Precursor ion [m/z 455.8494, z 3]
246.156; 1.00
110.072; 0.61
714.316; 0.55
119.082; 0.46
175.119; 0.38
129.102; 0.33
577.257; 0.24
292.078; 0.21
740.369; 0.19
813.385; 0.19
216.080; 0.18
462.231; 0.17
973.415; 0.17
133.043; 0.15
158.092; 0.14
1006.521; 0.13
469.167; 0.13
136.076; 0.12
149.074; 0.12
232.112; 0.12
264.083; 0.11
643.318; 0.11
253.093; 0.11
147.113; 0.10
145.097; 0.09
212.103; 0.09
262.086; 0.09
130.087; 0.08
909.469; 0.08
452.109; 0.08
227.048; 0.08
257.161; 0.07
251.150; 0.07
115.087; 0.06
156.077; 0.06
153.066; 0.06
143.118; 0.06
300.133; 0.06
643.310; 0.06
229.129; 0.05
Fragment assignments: 175.119: y1 +R; 246.156: y2 +A; 462.231: y4 +TD; 577.257: y5 +D; 714.316: y6 +H; 813.385: y7 +V; 973.415: y8 +C[Carbamidomethyl]; 262.086: b2 +TC[Carbamidomethyl]; 158.092: y1-NH3; 229.129: y2-NH3; 253.093: internal HD; 264.083: internal C[Carbamidomethyl]M-CO; 292.078: internal C[Carbamidomethyl]M; 452.109: internal C[Carbamidomethyl]MC[Carbamidomethyl]; 469.167: internal HDTD; 110.072: immonium H; 133.043: immonium C(cam)
Top candidate: TC[Carbamidomethyl]MC[Carbamidomethyl]VHDTDAR, 99%
Elemental formula: C51H84N18O20S3
Precursor error: -0.6 ppm
Backbone bonds with an ion: 8 of 10
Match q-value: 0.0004
Residues the ladder does not order: T1-C2, T8-D9

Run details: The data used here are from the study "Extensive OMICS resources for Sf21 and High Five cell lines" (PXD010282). The study covers Spodoptera frugiperda and Trichoplusia ni. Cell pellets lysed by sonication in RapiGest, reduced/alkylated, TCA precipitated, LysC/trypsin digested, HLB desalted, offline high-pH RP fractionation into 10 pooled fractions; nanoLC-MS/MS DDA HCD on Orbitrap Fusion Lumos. Sample conditions: strain: Sf21; material: cells; extract: tryptic peptides, high pH reversed-phase prefractionated; method: MaxQuant Andromeda peak list, HCD FTMS. Proteins were proteolysed with trypsin. Note that fragments of known charge are reported as if singly charged.